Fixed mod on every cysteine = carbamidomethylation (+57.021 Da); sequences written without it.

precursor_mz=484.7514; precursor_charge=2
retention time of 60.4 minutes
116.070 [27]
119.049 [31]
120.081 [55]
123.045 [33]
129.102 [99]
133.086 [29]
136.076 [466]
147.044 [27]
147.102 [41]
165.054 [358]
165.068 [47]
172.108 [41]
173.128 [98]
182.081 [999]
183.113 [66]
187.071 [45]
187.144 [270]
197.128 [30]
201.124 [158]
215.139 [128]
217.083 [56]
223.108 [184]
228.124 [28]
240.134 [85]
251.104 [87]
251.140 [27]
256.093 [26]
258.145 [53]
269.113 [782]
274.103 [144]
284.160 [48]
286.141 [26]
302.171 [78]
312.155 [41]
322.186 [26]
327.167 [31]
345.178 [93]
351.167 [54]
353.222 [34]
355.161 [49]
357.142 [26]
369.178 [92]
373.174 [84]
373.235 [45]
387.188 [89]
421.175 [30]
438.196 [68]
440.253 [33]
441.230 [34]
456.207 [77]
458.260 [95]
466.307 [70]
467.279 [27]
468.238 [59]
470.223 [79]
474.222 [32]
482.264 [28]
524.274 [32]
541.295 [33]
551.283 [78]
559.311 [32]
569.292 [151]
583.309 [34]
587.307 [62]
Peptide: LSEGVTISY (0.99)
Monoisotopic mass: 967.4862 Da
Mass error: +2.1 ppm
Share of listed intensity explained: 65%
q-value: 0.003
Species: Homo sapiens
Observed mass: 967.488 Da
Annotation: {"136.076": "imm Y", "173.128": "a2", "182.081": "y1", "183.113": "b2-H2O", "187.071": "int(EG)", "187.144": "int(TI-CO)", "197.128": "int(TI-H2O)", "201.124": "b2", "215.139": "int(TI)", "217.083": "int(SE)", "240.134": "int(GVT-H2O)", "251.104": "y2-H2O", "256.093": "int(SEG-H2O)", "258.145": "int(GVT)", "269.113": "y2", "274.103": "int(SEG)", "286.141": "int(EGV)", "302.171": "a3", "312.155": "b3-H2O", "369.178": "b4-H2O", "373.174": "int(SEGV)", "387.188": "b4", "559.311": "a6", "569.292": "b6-H2O", "587.307": "b6"}

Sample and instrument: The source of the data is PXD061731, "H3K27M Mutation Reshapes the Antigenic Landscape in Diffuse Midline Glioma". organism=Homo sapiens. Digestion enzyme: none used. MS instrument: Orbitrap Exploris 480 | fragmentation: HCD.